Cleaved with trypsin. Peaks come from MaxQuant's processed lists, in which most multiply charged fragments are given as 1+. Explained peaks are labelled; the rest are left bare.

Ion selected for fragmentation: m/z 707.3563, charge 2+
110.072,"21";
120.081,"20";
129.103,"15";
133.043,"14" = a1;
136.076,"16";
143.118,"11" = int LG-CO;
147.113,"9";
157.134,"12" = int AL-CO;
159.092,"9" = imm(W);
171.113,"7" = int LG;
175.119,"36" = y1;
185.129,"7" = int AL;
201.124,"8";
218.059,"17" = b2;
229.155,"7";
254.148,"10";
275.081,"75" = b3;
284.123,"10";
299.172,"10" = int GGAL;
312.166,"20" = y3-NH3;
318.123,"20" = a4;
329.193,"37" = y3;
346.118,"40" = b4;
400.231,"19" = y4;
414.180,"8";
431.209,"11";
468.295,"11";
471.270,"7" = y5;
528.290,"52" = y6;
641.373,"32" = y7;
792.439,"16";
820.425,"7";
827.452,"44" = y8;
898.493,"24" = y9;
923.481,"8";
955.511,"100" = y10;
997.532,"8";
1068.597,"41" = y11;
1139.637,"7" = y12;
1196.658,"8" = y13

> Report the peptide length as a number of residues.
Peptide length = 15 residues.

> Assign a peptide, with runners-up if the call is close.
C(cam)GGALGAWLGAAPGR
Posterior probability: 0.99